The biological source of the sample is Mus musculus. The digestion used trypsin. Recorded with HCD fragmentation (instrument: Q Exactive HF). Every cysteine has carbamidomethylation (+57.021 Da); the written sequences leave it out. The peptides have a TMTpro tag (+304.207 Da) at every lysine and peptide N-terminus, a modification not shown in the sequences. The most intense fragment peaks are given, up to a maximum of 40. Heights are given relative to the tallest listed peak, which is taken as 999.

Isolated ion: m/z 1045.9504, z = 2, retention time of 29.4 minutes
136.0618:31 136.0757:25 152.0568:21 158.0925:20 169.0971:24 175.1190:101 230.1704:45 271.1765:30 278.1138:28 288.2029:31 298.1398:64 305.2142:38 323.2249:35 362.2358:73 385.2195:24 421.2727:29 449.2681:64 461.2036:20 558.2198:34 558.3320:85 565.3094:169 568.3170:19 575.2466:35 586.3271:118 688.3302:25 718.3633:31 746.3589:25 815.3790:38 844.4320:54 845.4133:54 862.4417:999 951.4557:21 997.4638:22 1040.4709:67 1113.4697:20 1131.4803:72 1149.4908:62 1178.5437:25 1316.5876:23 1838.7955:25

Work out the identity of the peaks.
y1: 175.1190
y2: 288.2029
y4: 565.3094
y7: 862.4417
y11: 1178.5437
b1: 362.2358
b2: 449.2681
b3: 586.3271
b4: 746.3589
y1-NH3: 158.0925
y2-NH3: 271.1765
y3-NH3: 385.2195
y7-H2O: 844.4320
y7-NH3: 845.4133
b3-H2O: 568.3170
b5-H3PO4: 815.3790
b9-H3PO4: 1131.4803
a2: 421.2727
a3: 558.3320
a4: 718.3633
internal-PA: 169.0971
internal-YN: 278.1138
internal-PAE: 298.1398
internal-PAEY: 461.2036
internal-PAEYN: 575.2466
internal-PAEYNL: 688.3302
imm. Y: 136.0757
intact tag: 305.2142

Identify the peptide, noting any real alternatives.
GSHCS(ph)GSGDPAEYNLR, 98%

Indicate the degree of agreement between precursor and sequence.
The error is +0.6 ppm, given a calculated m/z of 1045.9497.

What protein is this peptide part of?
Prelamin-A/C (Lmna, P48678), residues 569 to 584 (shared; other genes: 1).